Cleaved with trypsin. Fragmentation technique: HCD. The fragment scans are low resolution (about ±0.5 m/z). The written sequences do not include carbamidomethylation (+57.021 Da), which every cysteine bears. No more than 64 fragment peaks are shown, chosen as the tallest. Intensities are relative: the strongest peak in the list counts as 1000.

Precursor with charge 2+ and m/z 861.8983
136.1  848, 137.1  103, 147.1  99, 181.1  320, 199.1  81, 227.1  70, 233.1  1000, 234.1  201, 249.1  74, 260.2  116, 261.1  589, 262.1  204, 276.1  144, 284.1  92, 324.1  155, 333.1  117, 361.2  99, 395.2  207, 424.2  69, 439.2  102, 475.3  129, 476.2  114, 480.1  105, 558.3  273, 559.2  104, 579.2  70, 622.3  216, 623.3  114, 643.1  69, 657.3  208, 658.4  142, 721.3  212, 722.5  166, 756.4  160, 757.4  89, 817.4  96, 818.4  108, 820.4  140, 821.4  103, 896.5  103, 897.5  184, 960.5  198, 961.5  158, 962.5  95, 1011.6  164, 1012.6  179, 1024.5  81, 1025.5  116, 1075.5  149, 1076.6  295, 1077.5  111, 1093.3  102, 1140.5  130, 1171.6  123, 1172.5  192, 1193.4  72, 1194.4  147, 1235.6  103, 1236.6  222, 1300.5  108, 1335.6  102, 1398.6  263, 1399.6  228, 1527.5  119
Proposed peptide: FLYCDGM(+15.99)VVM(+15.99)NTLK
ID confidence: very strong
Formula: C75H119N17O23S3
Precursor error: -0.4 ppm
Share of listed intensity explained: 36%
Bonds covered: 11 of 13
Neutral mass: 1721.782 Da
Order taken from the database: F1-L2, C4-D5
Peak annotations: 233.1 [a2], 136.1 [Y immonium], 261.1 [b2], 622.3 [y5], 721.3 [y6], 756.4 [b6], 820.4 [y7], 475.3 [y4], 260.2 [y2], 623.3 [y5 iso1], 361.2 [y3], 147.1 [y1], 757.4 [b6 iso1], 1024.5 [y9], 424.2 [b3]